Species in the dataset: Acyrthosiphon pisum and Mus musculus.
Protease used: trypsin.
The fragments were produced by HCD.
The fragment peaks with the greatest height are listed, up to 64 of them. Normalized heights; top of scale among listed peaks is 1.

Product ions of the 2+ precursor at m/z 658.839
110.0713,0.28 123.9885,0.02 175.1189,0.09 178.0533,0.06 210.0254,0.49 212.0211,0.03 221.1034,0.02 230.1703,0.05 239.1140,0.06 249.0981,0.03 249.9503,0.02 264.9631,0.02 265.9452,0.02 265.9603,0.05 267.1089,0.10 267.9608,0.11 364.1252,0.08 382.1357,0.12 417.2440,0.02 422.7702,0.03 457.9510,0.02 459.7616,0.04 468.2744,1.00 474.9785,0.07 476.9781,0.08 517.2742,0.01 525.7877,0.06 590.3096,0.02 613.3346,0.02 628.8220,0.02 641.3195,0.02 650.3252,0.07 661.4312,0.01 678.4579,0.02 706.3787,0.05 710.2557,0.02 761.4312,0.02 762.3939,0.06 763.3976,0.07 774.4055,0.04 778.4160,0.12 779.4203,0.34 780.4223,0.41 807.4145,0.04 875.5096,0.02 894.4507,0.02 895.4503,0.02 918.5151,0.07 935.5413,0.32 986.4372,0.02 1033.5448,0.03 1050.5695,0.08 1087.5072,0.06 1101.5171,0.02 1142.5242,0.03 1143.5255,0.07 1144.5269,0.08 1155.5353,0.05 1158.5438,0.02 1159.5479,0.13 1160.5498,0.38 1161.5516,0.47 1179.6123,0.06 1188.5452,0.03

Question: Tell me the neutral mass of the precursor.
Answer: Taking the proton mass 1.00728 off the m/z and then multiplying by 2 gives 1315.663 Da.

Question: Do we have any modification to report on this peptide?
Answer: Yes - carbamidomethylation on C5 and a TMTpro tag on K7.

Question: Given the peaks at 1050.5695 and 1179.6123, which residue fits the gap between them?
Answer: They sit 129.0428 apart, and that matches glutamate (E) (residue mass 129.0426).

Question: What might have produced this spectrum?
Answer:
1. HEDPC[+57.0215]AK[+304.2071]R (near certain)

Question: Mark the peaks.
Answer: 110.0713 is imm H, 175.1189 is y1, 239.1140 is a2, 249.0981 is b2-H2O, 267.1089 is b2, 364.1252 is b3-H2O, 382.1357 is b3, 459.7616 is y5-NH3^2, 468.2744 is y5^2, 517.2742 is y6-NH3^2, 525.7877 is y6^2, 590.3096 is y7^2, 650.3252 is prec-NH3^2, 661.4312 is y3-NH3, 678.4579 is y3, 710.2557 is b6, 761.4312 is internal PC[+57.0215]AK[+304.2071], 918.5151 is y5-NH3, 935.5413 is y5, 1033.5448 is y6-NH3, 1050.5695 is y6, 1179.6123 is y7